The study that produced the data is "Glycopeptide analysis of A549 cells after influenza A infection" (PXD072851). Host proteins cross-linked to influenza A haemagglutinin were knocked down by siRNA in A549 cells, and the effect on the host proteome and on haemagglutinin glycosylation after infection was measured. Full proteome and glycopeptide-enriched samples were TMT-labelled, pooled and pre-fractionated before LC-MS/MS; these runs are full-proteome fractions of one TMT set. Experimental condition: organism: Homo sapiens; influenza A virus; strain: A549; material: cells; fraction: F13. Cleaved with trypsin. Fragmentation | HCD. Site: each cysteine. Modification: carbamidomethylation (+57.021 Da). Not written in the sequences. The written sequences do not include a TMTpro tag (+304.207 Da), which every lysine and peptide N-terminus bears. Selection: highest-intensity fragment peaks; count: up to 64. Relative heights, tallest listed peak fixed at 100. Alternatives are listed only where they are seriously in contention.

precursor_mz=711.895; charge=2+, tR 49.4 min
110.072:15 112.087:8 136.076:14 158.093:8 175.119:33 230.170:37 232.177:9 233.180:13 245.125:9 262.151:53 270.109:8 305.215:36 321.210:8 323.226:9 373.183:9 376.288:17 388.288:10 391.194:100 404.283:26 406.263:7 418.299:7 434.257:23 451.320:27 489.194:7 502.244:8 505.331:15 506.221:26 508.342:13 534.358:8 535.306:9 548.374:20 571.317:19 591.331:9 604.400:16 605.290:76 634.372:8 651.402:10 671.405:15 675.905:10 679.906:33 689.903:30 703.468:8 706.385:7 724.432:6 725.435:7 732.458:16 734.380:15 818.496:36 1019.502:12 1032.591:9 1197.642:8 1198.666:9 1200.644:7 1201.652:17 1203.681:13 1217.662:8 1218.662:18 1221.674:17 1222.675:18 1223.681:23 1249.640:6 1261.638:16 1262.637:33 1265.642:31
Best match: VTVVDVN(+0.98)ESR
Confidence in the match: 99%
Could also be: none
Monoisotopic mass: 1421.7687 Da | Matched intensity: 44% | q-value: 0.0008 | Measured neutral mass: 1421.775 Da | Residues whose order the peaks leave open: none
Annotated peaks: 391.194 y3 | 605.290 y5 | 262.151 y2 | 305.215 intact tag | 818.496 b5 | 175.119 y1 | 506.221 y4 | 404.283 b1 | 376.288 a1 | 604.400 b3 | 505.331 b2 | 1019.502 y9 | 1032.591 b7 | 373.183 y3-H2O | 245.125 y2-NH3 | 703.468 b4 | 158.093 y1-NH3 | 112.087 immonium R-NH3 | 489.194 y4-NH3